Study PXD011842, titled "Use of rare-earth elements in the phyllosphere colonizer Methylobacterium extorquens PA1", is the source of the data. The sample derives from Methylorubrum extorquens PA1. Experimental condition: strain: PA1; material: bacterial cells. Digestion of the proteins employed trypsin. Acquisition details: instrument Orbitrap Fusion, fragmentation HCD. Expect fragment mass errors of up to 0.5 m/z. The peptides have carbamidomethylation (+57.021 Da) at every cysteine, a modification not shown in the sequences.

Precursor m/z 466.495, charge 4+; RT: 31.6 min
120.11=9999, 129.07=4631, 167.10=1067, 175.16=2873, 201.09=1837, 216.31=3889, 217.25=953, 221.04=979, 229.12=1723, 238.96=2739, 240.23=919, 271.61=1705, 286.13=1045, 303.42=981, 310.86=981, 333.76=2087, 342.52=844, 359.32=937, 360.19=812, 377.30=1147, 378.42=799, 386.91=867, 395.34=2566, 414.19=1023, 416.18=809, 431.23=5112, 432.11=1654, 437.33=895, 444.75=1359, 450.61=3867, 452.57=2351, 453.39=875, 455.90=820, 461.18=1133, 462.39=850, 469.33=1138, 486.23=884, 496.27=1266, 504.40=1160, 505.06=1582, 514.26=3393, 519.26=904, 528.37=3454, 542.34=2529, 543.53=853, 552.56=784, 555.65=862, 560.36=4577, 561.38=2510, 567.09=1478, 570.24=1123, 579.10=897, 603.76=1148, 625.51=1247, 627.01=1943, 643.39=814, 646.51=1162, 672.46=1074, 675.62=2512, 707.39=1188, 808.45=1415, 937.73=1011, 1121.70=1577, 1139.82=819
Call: FKTHPMIAETFEGAKR
Estimated probability: 98%
Other contenders: nothing close
Molecular formula: C84H131N23O23S
Explained intensity: 53%
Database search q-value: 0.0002
Explained peaks: immonium F at 120.11 | y1+ at 175.16 | y4++ at 216.31 | b3-H2O+ at 359.32 | b3+ at 377.30 | y4+ at 431.23 | y4+ isotope at 432.11 | y12+++ at 450.61 | y8++ at 469.33 | y9++ at 505.06 | b4+ at 514.26 | b9-H2O++ at 519.26 | b9++ at 528.37 | y5-H2O+ at 542.34 | y5-H2O+ isotope at 543.53 | y10-H2O++ at 552.56 | y5+ at 560.36 | b10++ at 579.10 | y11++ at 627.01 | b11-H2O++ at 643.39 | y12++ at 675.62 | y6+ at 707.39 | y7+ at 808.45 | y10+ at 1121.70